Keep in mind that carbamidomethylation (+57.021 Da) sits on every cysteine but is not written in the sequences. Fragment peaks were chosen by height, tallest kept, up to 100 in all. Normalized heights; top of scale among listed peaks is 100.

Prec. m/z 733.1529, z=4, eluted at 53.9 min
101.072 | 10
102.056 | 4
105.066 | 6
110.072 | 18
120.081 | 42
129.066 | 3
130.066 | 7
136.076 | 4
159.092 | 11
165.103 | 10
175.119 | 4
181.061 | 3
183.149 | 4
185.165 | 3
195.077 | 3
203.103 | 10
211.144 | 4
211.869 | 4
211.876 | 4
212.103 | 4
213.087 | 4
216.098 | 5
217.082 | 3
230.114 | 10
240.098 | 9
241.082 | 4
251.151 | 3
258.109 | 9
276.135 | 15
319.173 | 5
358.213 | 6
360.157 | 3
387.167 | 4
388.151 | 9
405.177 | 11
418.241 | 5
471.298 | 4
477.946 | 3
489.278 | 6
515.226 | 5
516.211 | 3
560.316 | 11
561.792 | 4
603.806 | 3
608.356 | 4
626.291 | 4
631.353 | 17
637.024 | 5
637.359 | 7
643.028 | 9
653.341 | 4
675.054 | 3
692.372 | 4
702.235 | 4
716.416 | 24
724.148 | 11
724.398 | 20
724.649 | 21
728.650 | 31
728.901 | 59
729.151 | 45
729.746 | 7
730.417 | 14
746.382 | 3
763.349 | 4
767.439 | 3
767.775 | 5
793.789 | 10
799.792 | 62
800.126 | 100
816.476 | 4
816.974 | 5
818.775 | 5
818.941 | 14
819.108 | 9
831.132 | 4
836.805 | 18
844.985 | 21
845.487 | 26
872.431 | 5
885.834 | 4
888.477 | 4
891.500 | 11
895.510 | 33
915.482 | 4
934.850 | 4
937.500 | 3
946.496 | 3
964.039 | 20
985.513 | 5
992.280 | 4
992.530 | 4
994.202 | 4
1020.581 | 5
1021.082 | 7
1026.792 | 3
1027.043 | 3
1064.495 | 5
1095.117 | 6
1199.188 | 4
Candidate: QEFQPLFLHTGSIPQVPFRPLPQPR (confidence 0.99)
PTMs: none
Chemical formula: C138H209N37O34
Calculated mass: 2928.5763 Da
Error: +2.1 ppm
Bond coverage: 12 of 24
Protein: Ciliogenesis and planar polarity effector 1 (CPLANE1, Q9H799)
Position in protein: 2234-2258
Measured neutral mass: 2928.582 Da
Order not fixed by the main ion series: Q1-E2, S12-I13, P14-P24
Identified fragments: 101.072 (a1), 102.056 (imm. E), 110.072 (imm. H), 120.081 (imm. F), 175.119 (y1), 183.149 (int. PL-CO), 211.144 (int. PL), 230.114 (a2), 240.098 (b2-H2O), 241.082 (b2-NH3), 251.151 (int. LH), 258.109 (b2), 276.135 (int. FQ), 358.213 (int. PLF), 387.167 (b3-H2O), 388.151 (b3-NH3), 405.177 (b3), 471.298 (int. PLFL), 477.946 (y12³⁺), 515.226 (b4-H2O), 516.211 (b4-NH3), 561.792 (b9-H2O²⁺), 608.356 (int. PLFLH), 643.028 (y17³⁺), 716.416 (y12²⁺), 728.650 (precursor-H2O⁴⁺), 728.901 (precursor-NH3⁴⁺), 729.151 (precursor-NH3⁴⁺ M+1), 729.746 (y19³⁺), 767.439 (y20³⁺), 767.775 (y20³⁺ M+1), 799.792 (y21³⁺), 800.126 (y21³⁺ M+1), 816.476 (y14²⁺), 816.974 (y14²⁺ M+1), 844.985 (y15²⁺), 845.487 (y15²⁺ M+1), 872.431 (b7-H2O), 891.500 (y23³⁺), 895.510 (y16²⁺), 964.039 (y17²⁺), 985.513 (b8-H2O), 1020.581 (y18²⁺), 1021.082 (y18²⁺ M+1), 1199.188 (y21²⁺)

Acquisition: Species sampled: Homo sapiens. Conditions of this sample: strain: U2OS; material: cells; method: Q Exactive HF; fraction: F6. Proteins were subjected to digestion with trypsin. Fragmentation type: HCD.